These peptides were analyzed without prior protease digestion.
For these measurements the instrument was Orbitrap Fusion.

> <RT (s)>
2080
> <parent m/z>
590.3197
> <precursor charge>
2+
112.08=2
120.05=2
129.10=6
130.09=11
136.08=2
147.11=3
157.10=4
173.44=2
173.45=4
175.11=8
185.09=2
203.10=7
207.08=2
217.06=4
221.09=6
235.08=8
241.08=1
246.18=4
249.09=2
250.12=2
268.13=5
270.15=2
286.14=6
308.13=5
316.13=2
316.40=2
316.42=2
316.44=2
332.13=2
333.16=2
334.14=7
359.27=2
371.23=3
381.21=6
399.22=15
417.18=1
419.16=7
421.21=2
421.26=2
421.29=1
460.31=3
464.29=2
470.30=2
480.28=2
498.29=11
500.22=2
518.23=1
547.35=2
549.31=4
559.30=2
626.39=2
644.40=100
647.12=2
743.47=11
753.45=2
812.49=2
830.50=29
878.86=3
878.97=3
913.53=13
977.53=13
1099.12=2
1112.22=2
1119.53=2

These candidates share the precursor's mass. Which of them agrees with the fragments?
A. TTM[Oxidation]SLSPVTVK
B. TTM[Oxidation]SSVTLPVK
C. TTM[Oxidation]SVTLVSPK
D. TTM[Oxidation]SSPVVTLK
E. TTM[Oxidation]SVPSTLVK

Best fit: E
Matched b and y ions per candidate: 6 for A, 6 for B, 6 for C, 6 for D and 10 for E.

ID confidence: firm, 99%
Fragment ions:
  147.11 y1
  246.18 y2
  359.27 y3
  460.31 y4
  547.35 y5
  644.40 y6
  743.47 y7
  830.50 y8
  977.53 y9
  203.10 b2
  129.10 y1-18
  130.09 y1-17
  626.39 y6-18
  812.49 y8-18
  913.53 y9-64
  185.09 b2-18
  286.14 b3-64
  332.13 b3-18
  419.16 b4-18
  518.23 b5-18
  175.11 a2
  207.08 internal-M[Oxidation]S-28
  217.06 internal-M[Oxidation]S-18
  235.08 internal-M[Oxidation]S
  249.09 internal-TM[Oxidation]
  316.13 internal-M[Oxidation]SV-18
  334.14 internal-M[Oxidation]SV
  399.22 internal-PSTL
  498.29 internal-PSTLV